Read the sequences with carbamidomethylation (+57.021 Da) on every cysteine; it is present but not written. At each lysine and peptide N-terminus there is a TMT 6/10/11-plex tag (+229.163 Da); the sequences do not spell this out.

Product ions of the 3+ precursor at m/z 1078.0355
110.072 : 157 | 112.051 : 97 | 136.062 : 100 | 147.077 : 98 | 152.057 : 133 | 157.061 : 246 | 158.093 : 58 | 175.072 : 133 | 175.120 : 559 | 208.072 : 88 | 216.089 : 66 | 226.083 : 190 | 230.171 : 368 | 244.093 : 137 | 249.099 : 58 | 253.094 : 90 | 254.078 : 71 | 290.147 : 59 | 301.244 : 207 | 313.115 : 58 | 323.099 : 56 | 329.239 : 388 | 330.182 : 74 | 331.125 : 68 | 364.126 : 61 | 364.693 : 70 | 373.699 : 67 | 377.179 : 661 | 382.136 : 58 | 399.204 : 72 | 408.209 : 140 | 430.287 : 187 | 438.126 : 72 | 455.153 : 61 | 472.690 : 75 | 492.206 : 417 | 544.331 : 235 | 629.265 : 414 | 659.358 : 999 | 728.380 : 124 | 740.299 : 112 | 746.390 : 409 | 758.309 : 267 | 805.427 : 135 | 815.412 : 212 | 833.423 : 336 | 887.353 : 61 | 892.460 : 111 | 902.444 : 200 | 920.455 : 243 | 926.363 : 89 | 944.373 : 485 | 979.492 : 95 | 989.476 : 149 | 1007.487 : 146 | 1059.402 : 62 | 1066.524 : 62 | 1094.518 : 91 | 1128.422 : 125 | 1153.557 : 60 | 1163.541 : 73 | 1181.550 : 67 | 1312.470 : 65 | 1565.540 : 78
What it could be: {"VTNDSSSSSSSS[Phospho]SSDS[Phospho]DS[Phospho]DGEEHDSDR": "less likely", "VTNDSSSSSSSS[Phospho]SS[Phospho]DSDS[Phospho]DGEEHDSDR": "less likely", "VTNDSSSSSSSS[Phospho]S[Phospho]SDSDS[Phospho]DGEEHDSDR": "less likely", "VTNDSSSSSSS[Phospho]S[Phospho]SSDSDS[Phospho]DGEEHDSDR": "less likely"}
Same sequence; the site is what is uncertain.
Neutral mass: 3231.085 Da
Fragment annotation, taking the likeliest candidate: [(659.358, "b4"), (377.179, "y3"), (175.120, "y1"), (944.373, "y8"), (492.206, "y4"), (629.265, "y5"), (746.390, "b5"), (329.239, "b1"), (230.171, "whole tag"), (833.423, "b6"), (758.309, "y6"), (157.061, "SS-H2O internal"), (920.455, "b7"), (544.331, "b3"), (815.412, "b6-H2O"), (301.244, "a1"), (902.444, "b7-H2O"), (430.287, "b2"), (110.072, "H immonium"), (989.476, "b8-H2O"), (1007.487, "b8"), (805.427, "a6"), (175.072, "SS internal"), (1128.422, "y10-H3PO4"), (728.380, "b5-H2O"), (740.299, "y6-H2O"), (892.460, "a7"), (147.077, "SS-CO internal"), (979.492, "a8"), (1094.518, "b9"), (253.094, "HD internal"), (926.363, "y8-H2O"), (472.690, "y8^2+"), (1163.541, "b10-H2O"), (331.125, "TND internal"), (1181.550, "b10"), (1066.524, "a9"), (1059.402, "y9"), (455.153, "HDSD internal"), (364.126, "EHD-H2O internal"), (887.353, "y7"), (1153.557, "a10"), (290.147, "y2"), (382.136, "EHD internal"), (313.115, "TND-H2O internal"), (158.093, "y1-NH3")]

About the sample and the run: Sample source (organism): Mus musculus. Conditions of this sample: strain: C57BL/6J; material: pancreatic islets.